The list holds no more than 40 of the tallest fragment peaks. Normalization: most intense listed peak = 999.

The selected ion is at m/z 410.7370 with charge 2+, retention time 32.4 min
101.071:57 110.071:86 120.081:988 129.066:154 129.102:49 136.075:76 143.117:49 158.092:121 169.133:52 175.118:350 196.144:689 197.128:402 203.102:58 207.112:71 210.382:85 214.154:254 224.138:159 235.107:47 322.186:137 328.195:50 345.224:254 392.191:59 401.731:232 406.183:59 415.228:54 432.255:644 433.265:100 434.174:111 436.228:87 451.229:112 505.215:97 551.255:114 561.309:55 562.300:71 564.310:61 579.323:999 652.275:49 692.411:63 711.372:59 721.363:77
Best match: QIFSGIR [confident]
Molecular formula: C37H61N11O10 | Intensity explained: 61% | Cleavages seen: 5 of 6 | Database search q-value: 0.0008 | Measured neutral mass: 819.459 Da | Order not fixed by the main ion series: G5-I6
Fragment matches: 579.32: y5; 120.08: immonium F; 432.26: y4; 175.12: y1; 345.22: y3; 214.15: a2; 401.73: prec-H2O 2+; 224.14: b2-H2O; 158.09: y1-NH3; 207.11: FS-CO internal; 562.30: y5-NH3; 692.41: y6; 101.07: a1; 561.31: y5-H2O; 415.23: y4-NH3; 328.20: y3-NH3; 235.11: FS internal

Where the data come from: The protease used was trypsin. Instrument = Q Exactive HF.